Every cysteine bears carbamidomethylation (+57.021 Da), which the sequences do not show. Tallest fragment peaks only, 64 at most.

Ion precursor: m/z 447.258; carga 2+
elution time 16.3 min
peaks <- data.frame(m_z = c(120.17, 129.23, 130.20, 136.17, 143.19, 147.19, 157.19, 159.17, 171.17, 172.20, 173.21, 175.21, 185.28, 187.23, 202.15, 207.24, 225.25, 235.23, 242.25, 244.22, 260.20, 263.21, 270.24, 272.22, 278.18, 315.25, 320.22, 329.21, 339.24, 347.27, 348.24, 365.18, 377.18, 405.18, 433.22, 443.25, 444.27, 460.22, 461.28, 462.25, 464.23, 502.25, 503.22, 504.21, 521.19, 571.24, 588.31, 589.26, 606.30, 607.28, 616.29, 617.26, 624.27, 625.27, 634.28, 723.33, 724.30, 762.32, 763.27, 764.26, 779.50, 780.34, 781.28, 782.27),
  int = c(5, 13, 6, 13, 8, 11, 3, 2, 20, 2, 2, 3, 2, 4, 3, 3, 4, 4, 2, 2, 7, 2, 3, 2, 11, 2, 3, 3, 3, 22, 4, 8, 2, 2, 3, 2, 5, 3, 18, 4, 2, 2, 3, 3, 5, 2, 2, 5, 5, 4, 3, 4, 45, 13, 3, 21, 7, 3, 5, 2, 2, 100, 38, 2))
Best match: IGVYNSLK
Confidence in the match: 99%
Modified residues: none
Formula: C41H68N10O12
Matched intensity: 73%
Source protein: Integrator complex subunit 3 (IntS3, Q7PLS8)
Location: 431-438
Species: Drosophila melanogaster
Measured neutral mass: 892.501 Da
Order not shown by the fragments: none
Peaks accounted for: 129.23 (y1-H2O), 136.17 (Y immonium), 143.19 (a2), 147.19 (y1), 171.17 (b2), 260.20 (y2), 270.24 (b3), 329.21 (y3-H2O), 347.27 (y3), 433.22 (b4), 443.25 (y4-H2O), 444.27 (y4-NH3), 461.28 (y4), 462.25 (y4 M+1), 616.29 (b6-H2O), 617.26 (b6-NH3), 624.27 (y5), 625.27 (y5 M+1), 634.28 (b6), 723.33 (y6), 724.30 (y6 M+1), 762.32 (y7-H2O), 780.34 (y7), 781.28 (y7 M+1)

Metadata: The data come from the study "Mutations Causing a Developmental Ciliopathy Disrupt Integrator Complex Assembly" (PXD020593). The study's record names Drosophila melanogaster and Homo sapiens. Proteolysis was carried out with trypsin. Spectra from Orbitrap Fusion. Fragments were measured at unit resolution, so match them within 0.5 m/z.